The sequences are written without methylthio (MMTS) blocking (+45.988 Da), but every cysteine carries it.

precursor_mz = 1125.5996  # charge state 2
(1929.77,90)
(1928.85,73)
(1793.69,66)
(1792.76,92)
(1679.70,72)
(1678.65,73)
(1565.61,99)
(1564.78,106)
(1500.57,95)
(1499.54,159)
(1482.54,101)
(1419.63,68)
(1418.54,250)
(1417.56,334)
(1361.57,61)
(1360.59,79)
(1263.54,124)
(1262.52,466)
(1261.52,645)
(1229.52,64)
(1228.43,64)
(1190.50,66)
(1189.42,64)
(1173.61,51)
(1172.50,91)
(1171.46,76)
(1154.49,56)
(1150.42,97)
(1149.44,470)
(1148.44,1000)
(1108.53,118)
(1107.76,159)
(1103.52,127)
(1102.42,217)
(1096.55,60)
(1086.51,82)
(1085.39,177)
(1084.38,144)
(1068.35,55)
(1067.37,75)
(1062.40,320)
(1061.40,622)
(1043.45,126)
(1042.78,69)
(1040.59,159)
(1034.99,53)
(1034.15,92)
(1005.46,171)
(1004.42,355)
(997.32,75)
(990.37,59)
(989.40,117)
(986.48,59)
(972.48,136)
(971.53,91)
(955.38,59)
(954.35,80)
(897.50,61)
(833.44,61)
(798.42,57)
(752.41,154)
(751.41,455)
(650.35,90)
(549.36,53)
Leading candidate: AVSSINNFGVISGPGVTTQVRF - 99%
Modifications: none | Explained intensity: 83% | Bond coverage: 14 of 21 | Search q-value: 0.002 | Protein: Cytochrome b-c1 complex subunit Rieske, mitochondrial (BEMITA_LOCUS2088, A0A9P0A266) | Protein positions: 58-79 | Observed mass: 2249.185 Da | Termini: one end was not made by the enzyme
Peak labels: 549.36 y4 | 650.35 y5 | 751.41 y6 | 752.41 y6 iso1 | 986.48 y9-H2O | 989.40 b10 | 990.37 b10 iso1 | 1004.42 y9 | 1005.46 y9 iso1 | 1040.59 y20^2 | 1043.45 y10-H2O | 1061.40 y10 | 1062.40 y10 iso1 | 1084.38 b11-H2O | 1085.39 b11-NH3 | 1086.51 b11-NH3 iso1 | 1102.42 b11 | 1103.52 b11 iso1 | 1148.44 y11 | 1149.44 y11 iso1 | 1171.46 b12-H2O | 1172.50 b12-NH3 | 1173.61 b12-NH3 iso1 | 1189.42 b12 | 1228.43 b13-H2O | 1229.52 b13-NH3 | 1261.52 y12 | 1262.52 y12 iso1 | 1360.59 y13 | 1361.57 y13 iso1 | 1417.56 y14 | 1418.54 y14 iso1 | 1482.54 b16-NH3 | 1499.54 b16 | 1500.57 b16 iso1 | 1564.78 y15 | 1565.61 y15 iso1 | 1678.65 y16 | 1679.70 y16 iso1 | 1792.76 y17 | 1793.69 y17 iso1 | 1928.85 b20 | 1929.77 b20 iso1

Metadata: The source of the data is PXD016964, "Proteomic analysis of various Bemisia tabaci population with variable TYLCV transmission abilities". The sample is from Bemisia tabaci. Sample conditions: material: whole adult insects; medium: cotton seedlings. Protease for the digest: trypsin. Acquired on LTQ Orbitrap Velos. Fragment m/z values are accurate only to about 0.5.